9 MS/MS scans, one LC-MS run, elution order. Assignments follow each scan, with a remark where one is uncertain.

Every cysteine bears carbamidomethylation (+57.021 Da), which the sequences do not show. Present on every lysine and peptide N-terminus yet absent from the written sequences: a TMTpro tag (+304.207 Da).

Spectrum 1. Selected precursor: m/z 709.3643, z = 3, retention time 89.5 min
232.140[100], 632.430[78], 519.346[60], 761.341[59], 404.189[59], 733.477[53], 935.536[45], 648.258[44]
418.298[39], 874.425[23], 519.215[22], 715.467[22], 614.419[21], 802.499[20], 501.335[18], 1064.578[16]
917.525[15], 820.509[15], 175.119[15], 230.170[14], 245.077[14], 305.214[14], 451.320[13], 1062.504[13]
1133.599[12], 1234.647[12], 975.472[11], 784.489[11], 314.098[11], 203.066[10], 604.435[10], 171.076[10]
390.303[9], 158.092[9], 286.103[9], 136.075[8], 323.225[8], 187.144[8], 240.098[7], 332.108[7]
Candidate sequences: {"LTLTSDESTLIEDGN(+0.98)GR": "99%"}
Share of listed intensity explained: 91%; Order not shown by the fragments: G14-N15
Peak identities: 158.092 y1-NH3, 175.119 y1, 203.066 internal-SD, 232.140 y2, 245.077 internal-DE, 305.214 whole tag, 314.098 internal-SDE-H2O, 332.108 internal-SDE, 390.303 a1, 404.189 y4, 418.298 b1, 501.335 b2-H2O, 519.215 y5, 519.346 b2, 604.435 a3, 614.419 b3-H2O, 632.430 b3, 648.258 y6, 715.467 b4-H2O, 733.477 b4, 761.341 y7, 802.499 b5-H2O, 820.509 b5, 874.425 y8, 917.525 b6-H2O, 935.536 b6, 975.472 y9, 1062.504 y10, 1064.578 b7, 1133.599 b8-H2O, 1234.647 b9-H2O

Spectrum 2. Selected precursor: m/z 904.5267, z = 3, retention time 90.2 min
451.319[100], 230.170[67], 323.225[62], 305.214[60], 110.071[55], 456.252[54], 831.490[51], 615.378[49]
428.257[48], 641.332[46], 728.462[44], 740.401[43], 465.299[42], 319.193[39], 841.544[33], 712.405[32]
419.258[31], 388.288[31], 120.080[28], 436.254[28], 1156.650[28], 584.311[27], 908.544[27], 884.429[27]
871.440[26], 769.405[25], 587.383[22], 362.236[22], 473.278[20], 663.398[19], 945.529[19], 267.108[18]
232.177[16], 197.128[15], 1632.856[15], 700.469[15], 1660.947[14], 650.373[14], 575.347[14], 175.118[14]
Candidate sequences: {"GGPVILADEIKNPAM(+15.99)EK with an M+1 precursor": "90%", "GGPVILADEIKNP(+15.99)AMEK with an M+1 precursor": "10%"}
Too few site-determining ions to place the modification firmly.
Share of listed intensity explained: 39%; Order not shown by the fragments: P3-V4, A7-E9, I10-N12, P13-E16
Peak identities for the leading candidate: 305.214 whole tag, 362.236 b1, 419.258 b2, 451.319 y1, 587.383 a4, 615.378 b4, 663.398 y3-CH4SO, 700.469 a5, 728.462 b5, 831.490 y5-CH4SO, 841.544 b6, 908.544 b12²⁺, 945.529 y6-CH4SO, 1156.650 b9

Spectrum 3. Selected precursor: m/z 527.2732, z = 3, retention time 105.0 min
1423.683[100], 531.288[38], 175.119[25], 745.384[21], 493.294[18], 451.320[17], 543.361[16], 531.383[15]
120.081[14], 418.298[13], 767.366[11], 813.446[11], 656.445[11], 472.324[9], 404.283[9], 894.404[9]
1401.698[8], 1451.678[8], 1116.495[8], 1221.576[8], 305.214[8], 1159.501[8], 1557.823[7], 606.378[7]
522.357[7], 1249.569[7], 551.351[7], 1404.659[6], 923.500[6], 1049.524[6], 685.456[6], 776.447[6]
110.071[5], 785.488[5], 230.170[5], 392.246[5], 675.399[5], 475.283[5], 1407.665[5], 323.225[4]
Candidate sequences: {"VFFDVDIGGER and a sodium ion in place of a proton (+21.982 Da), position not fixed by the fragments": "90%"}
Peak identities: 120.081 imm. F, 175.119 y1, 305.214 whole tag, 404.283 b1, 531.288 y5, 551.351 b2, 745.384 y7, 1049.524 b6, 1159.501 y10-NH3

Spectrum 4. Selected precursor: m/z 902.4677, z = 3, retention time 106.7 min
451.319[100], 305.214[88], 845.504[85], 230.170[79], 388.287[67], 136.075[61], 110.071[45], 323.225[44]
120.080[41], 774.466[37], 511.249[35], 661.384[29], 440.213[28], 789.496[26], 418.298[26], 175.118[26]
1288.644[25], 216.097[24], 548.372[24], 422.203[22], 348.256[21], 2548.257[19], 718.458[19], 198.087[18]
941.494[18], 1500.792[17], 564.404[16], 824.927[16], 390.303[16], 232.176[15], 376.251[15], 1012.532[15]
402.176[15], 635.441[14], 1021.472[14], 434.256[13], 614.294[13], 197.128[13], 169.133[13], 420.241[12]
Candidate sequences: {"AEDNADTLALVFEAPNQEK + a sodium ion in place of a proton (+21.982 Da) (site open)": "40%"}
Peak identities: 120.080 imm. F, 305.214 whole tag, 348.256 a1, 376.251 b1, 451.319 y1, 941.494 y5, 1012.532 y6, 1021.472 b7, 1288.644 y8, 1500.792 y10

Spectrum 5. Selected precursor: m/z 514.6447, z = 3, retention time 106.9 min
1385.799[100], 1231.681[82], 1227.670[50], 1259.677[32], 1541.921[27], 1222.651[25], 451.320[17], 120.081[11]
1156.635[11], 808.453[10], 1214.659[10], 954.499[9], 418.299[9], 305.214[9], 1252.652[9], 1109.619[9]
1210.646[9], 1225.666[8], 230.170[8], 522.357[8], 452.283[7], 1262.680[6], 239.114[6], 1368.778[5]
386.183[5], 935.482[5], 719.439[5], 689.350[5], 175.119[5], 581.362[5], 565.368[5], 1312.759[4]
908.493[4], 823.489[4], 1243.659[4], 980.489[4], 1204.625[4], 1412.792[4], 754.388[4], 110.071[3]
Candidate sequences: unidentified

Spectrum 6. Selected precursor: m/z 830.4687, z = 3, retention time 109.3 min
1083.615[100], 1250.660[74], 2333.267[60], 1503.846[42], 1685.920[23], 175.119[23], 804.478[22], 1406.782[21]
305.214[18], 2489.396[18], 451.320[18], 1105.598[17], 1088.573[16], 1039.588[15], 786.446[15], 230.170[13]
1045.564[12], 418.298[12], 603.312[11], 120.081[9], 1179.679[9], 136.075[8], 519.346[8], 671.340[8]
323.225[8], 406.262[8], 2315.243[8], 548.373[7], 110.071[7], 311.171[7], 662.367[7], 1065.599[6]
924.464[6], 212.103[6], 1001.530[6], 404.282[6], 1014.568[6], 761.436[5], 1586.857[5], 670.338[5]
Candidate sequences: {"TLLGDVPVVADPTVPNVTVTR and a sodium ion in place of a proton (+21.982 Da), position not fixed by the fragments": "40%"}
Peak identities: 175.119 y1, 212.103 internal-PN, 305.214 whole tag, 311.171 internal-VPN, 406.262 b1, 519.346 b2, 786.446 y7, 804.478 b5, 1065.599 y10-H2O, 1083.615 y10, 1406.782 b11, 1503.846 b12, 1586.857 y15, 1685.920 y16, 2489.396 precursor

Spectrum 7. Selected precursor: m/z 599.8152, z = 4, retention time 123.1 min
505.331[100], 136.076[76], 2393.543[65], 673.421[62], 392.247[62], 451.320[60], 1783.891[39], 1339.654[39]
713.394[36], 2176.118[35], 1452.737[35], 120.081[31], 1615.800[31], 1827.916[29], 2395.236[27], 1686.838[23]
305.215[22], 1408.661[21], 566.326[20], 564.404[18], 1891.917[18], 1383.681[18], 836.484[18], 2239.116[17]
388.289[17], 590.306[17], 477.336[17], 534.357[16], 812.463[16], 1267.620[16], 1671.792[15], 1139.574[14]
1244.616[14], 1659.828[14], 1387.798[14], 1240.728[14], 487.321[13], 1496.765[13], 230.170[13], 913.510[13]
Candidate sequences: {"SIPAYLAETLYYAM(+15.99)K plus a calcium ion in place of two protons (+37.947 Da), site not determined": "40%"}
Peak identities: 136.076 imm. Y, 305.215 whole tag, 392.247 b1, 451.320 y1, 477.336 a2, 487.321 b2-H2O, 505.331 b2, 534.357 y2-CH4SO, 673.421 b4, 836.484 b5, 1383.681 y9-CH4SO, 1496.765 y10-CH4SO, 1659.828 y11-CH4SO, 1827.916 y13-CH4SO, 1891.917 y13

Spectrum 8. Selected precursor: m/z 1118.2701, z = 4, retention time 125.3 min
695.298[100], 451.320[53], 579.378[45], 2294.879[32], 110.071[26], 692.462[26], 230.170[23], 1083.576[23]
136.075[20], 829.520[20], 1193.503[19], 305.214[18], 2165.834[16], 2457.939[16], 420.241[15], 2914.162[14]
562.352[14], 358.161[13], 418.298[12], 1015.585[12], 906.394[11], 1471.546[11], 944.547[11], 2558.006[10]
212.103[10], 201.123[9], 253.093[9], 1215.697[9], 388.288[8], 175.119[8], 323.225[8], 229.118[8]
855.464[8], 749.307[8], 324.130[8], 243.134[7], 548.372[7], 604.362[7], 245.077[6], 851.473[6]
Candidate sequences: {"DCDPNTGEIDEEGYEDEYVLEDLEVTVADHIQK and a sodium ion in place of a proton (+21.982 Da), position not fixed by the fragments": "40%"}
Peak identities: 110.071 imm. H, 136.075 imm. Y, 201.123 internal-VT, 212.103 internal-PN, 229.118 internal-ID, 243.134 internal-EI, 245.077 internal-ED, 253.093 internal-DH, 305.214 whole tag, 324.130 internal-ADH, 358.161 internal-EID, 420.241 b1, 451.320 y1, 562.352 y2-NH3, 579.378 y2, 692.462 y3, 695.298 b3, 829.520 y4, 906.394 b5, 944.547 y5, 1015.585 y6, 1193.503 b8, 1215.697 y8, 2165.834 b16, 2294.879 b17, 2457.939 b18, 2914.162 b22

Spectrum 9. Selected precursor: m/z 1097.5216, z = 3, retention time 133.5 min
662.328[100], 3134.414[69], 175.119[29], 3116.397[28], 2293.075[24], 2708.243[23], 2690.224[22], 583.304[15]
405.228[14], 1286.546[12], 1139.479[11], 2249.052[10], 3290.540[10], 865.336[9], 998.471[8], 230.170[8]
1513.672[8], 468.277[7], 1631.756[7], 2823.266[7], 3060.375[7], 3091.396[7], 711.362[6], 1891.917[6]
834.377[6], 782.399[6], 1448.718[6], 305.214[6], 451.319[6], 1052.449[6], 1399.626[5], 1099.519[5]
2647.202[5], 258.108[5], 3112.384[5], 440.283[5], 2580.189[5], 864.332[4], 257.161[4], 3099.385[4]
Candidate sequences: {"YDQATDTILTVTENIFSSMGDAGEMVR with a sodium ion in place of a proton (+21.982 Da); the site is not settled": "90%"}
Peak identities: 175.119 y1, 257.161 y2-NH3, 258.108 internal-AGE, 305.214 whole tag, 405.228 y3, 440.283 a1, 468.277 b1, 583.304 b2, 662.328 y6, 711.362 b3, 782.399 b4, 834.377 y8, 998.471 b6, 1052.449 y10, 1099.519 b7, 1139.479 y11, 1286.546 y12, 1399.626 y13, 1513.672 y14, 1891.917 b14, 2293.075 y21, 2580.189 y24, 2690.224 y25-H2O, 2708.243 y25, 2823.266 y26, 3099.385 b26-NH3, 3290.540 precursor

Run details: Species of origin: Mus musculus. The sample: material: chondrocytes; extract: total protein (unenriched); fraction: 07. Proteins were digested with trypsin. Instrument for these spectra: Orbitrap Fusion Lumos.